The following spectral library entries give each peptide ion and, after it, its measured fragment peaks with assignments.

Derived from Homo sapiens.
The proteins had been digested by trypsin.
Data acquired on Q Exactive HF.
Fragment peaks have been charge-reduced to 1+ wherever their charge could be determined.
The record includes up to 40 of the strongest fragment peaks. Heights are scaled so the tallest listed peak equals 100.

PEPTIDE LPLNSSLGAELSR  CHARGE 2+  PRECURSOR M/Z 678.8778
- 147.11 25
- 173.13 14
- 175.12 24 [y1]
- 183.15 85 [a2]
- 203.07 13
- 211.14 64 [b2]
- 217.87 100
- 220.13 12
- 229.01 12
- 286.63 14
- 304.50 22
- 325.19 26 [int PLN]
- 375.23 15 [y3]
- 453.48 16
- 483.27 16
- 576.54 14
- 632.33 41 [y6]
- 745.41 21 [y7]
- 832.45 45 [y8]
- 919.47 68 [y9]
- 1033.53 96 [y10]
- 1034.52 44
- 1146.60 68 [y11]
Est. probability: 99%

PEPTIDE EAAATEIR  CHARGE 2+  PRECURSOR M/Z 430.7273
- 147.11 26
- 155.08 31
- 158.09 10 [y1-NH3]
- 167.06 10
- 173.09 40 [a2]
- 175.12 60 [y1]
- 183.08 23 [b2-H2O]
- 185.09 14
- 187.11 9
- 187.14 16
- 201.09 12 [b2]
- 215.14 34 [int EI-CO]
- 217.57 15
- 217.59 46
- 226.12 18
- 243.13 18 [int EI]
- 244.17 21
- 246.18 14
- 254.11 21 [b3-H2O]
- 258.14 11
- 271.18 14 [y2-NH3]
- 286.16 12 [y5-H2O^2]
- 288.20 69 [y2]
- 321.68 11 [y6-H2O^2]
- 331.21 14
- 359.03 18
- 360.03 50
- 417.24 29 [y3]
- 518.29 100 [y4]
- 571.32 10 [y5-H2O]
- 589.33 76 [y5]
- 618.34 11
- 619.30 26
- 633.31 18
- 660.37 66 [y6]
- 731.40 10 [y7]
- 747.32 28
- 748.34 23
- 834.42 11
- 859.45 60
Est. probability: 99%

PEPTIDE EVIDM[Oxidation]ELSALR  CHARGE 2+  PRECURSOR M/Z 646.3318
- 147.11 14
- 169.10 9
- 169.13 11
- 171.11 11
- 173.13 11
- 175.12 50 [y1]
- 182.04 9
- 183.11 35
- 185.16 18 [int VI-CO]
- 199.11 9
- 199.18 14
- 201.12 100 [a2]
- 211.11 14 [b2-H2O]
- 213.16 11 [int VI]
- 227.10 12
- 228.13 10
- 229.12 54 [b2]
- 233.13 24
- 261.12 11
- 263.14 21
- 288.20 11 [y2]
- 304.44 9
- 325.19 9
- 359.24 12 [y3]
- 446.27 43 [y4]
- 559.36 40 [y5]
- 606.35 11
- 688.40 39 [y6]
- 768.35 10
- 771.44 26 [y7-CH4SO]
- 830.47 10
- 831.47 31
- 835.43 22 [y7]
- 854.46 9
- 886.46 67 [y8-CH4SO]
- 887.47 21
- 950.46 49 [y8]
- 999.55 26 [y9-CH4SO]
- 1063.54 17 [y9]
- 1064.52 10
Est. probability: 99%